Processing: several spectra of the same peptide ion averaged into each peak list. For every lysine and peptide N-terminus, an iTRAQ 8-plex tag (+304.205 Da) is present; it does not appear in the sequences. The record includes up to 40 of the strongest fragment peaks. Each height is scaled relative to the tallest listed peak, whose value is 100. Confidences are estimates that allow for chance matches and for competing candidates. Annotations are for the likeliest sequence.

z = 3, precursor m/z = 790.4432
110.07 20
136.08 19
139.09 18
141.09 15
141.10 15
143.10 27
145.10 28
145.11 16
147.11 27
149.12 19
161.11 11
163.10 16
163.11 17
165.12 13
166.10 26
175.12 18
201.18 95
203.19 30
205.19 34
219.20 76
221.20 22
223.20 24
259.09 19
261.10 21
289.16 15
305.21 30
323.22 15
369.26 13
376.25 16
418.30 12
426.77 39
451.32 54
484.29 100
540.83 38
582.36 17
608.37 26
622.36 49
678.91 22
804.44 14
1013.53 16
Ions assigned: 451.32 -> y1 +K; 582.36 -> y2 +M; 1013.53 -> y6; 369.26 -> b1²⁺ +K; 426.77 -> b2²⁺ +D; 484.29 -> b3²⁺ +D; 540.83 -> b4²⁺ +L; 622.36 -> b5²⁺ +Y; 678.91 -> b6²⁺ +L; 136.08 -> Y immonium; 305.21 -> cleaved tag
Top hit: KDDLYLSSEQMK
P(correct): 0.99
Alternatives: none in contention
Mods: only the fixed ones | Formula: C83[13C]21H173N24[15N]3O32S | Calculated mass: 2368.3076 Da

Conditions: Taxonomy: Escherichia coli. Which fragmentation method? HCD.